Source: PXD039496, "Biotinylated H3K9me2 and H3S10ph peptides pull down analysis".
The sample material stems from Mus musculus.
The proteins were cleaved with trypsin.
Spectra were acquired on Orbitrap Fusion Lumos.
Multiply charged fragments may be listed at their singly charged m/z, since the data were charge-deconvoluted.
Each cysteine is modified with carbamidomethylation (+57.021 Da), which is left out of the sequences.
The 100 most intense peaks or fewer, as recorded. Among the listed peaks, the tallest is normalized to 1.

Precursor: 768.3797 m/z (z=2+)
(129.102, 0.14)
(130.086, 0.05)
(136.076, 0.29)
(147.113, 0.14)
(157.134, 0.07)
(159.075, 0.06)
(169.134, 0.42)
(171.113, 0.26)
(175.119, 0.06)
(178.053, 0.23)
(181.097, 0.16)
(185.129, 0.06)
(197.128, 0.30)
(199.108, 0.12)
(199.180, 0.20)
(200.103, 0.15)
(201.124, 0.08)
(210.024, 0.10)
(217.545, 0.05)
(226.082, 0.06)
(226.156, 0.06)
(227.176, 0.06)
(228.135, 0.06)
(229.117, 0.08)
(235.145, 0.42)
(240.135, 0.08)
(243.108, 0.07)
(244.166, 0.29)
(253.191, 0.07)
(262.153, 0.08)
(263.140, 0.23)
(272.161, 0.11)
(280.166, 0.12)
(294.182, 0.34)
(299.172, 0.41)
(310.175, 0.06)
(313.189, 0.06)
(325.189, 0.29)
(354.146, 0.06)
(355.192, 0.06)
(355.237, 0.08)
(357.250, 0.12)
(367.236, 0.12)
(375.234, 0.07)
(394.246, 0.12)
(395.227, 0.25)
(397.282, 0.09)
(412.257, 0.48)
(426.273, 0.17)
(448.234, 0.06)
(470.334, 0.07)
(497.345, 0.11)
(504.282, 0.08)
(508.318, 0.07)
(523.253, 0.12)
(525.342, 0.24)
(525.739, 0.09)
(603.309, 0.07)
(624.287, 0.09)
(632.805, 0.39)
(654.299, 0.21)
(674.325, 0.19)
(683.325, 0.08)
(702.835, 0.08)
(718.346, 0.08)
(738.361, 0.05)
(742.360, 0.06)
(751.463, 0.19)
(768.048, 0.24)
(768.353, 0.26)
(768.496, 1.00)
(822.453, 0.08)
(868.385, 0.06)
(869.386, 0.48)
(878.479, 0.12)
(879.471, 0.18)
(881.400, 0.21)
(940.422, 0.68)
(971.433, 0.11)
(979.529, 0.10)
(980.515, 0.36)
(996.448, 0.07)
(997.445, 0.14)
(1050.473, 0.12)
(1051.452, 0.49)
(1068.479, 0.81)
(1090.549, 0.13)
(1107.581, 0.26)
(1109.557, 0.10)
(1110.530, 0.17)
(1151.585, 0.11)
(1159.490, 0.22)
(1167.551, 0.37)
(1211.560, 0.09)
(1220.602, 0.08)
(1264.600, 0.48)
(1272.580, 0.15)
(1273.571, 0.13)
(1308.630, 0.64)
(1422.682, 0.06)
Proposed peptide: IGTPVQATNMNDFK
Confidence in the match: 99%
Mods: none
Chemical formula: C66H106N18O22S
Calculated mass: 1534.7450 Da
Intensity explained: 38%
Bonds covered: 11 of 13
Organism: Mus musculus
Residues the ladder does not order: T8-N9, N11-D12
Peak labels: y9 1068.48, y8 940.42, y9-NH3 1051.45, y7 869.39, y11 1264.60, int VQA 299.17, y11^2+ 632.81, y10 1167.55, y2 294.18, a3 244.17, int PVQ 325.19, b2 171.11, y5 654.30, y12-H2O^2+ 674.33, b11-NH3 1110.53, y1 147.11, y1-H2O 129.10, y4 523.25, y9-H2O 1050.47, b3 272.16, y9-H2O^2+ 525.74, y11-NH3^2+ 624.29, y12^2+ 683.33, y13-H2O^2+ 702.84, y13 1422.68, y1-NH3 130.09